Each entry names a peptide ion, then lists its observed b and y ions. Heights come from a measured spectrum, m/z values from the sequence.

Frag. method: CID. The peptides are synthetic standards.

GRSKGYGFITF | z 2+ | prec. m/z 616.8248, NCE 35
166.09; 1% = y1
214.13; 3% = b2
267.13; 38% = y2
301.16; 2% = b3
325.17; 1% = b6^2+
353.69; 2% = b7^2+
380.22; 5% = y3
427.22; 22% = b8^2+
429.26; 22% = b4
466.75; 1% = y8^2+
483.76; 100% = b9^2+
486.28; 9% = b5
510.26; 4% = y9^2+
527.29; 1% = y4
534.29; 76% = b10^2+
584.31; 5% = y5
588.31; 6% = y10^2+
649.34; 29% = b6
706.36; 13% = b7
747.37; 2% = y6
804.39; 4% = y7
853.43; 38% = b8
932.49; 1% = y8
966.52; 71% = b9
1019.52; 4% = y9
1067.56; 3% = b10

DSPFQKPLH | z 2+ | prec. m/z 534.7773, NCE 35
156.08; 3% = y1
203.07; 1% = b2
247.66; 1% = y4^2+
269.16; 1% = y2
300.12; 1% = b3
311.69; 1% = y5^2+
352.17; 1% = b6^2+
366.21; 7% = y3
385.22; 4% = y6^2+
400.70; 1% = b7^2+
433.75; 100% = y7^2+
447.19; 2% = b4
457.24; 1% = b8^2+
477.26; 49% = y8^2+
494.31; 8% = y4
575.25; 3% = b5
622.37; 7% = y5
703.34; 1% = b6
769.44; 6% = y6
800.39; 1% = b7
866.49; 5% = y7
913.48; 7% = b8
953.52; 1% = y8

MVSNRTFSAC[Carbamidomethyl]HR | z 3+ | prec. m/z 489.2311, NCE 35
156.59; 1% = y2^2+
175.12; 1% = y1
231.12; 6% = b2
236.61; 1% = y3^2+
272.13; 2% = y4^2+
294.65; 1% = b5^2+
312.18; 1% = y2
315.64; 2% = y5^2+
318.15; 1% = b3
345.17; 1% = b6^2+
389.18; 1% = y6^2+
418.71; 2% = b7^2+
432.19; 1% = b4
439.70; 1% = y7^2+
462.22; 2% = b8^2+
472.21; 4% = y3
497.74; 1% = b9^2+
517.75; 1% = y8^2+
543.25; 2% = y4
574.77; 4% = y9^2+
577.76; 1% = b10^2+
588.29; 1% = b5
618.29; 100% = y10^2+
630.28; 5% = y5
646.29; 1% = b11^2+
667.82; 24% = y11^2+
689.34; 1% = b6
777.35; 1% = y6
836.41; 1% = b7
878.39; 1% = y7
923.44; 1% = b8
994.48; 1% = b9
1154.51; 1% = b10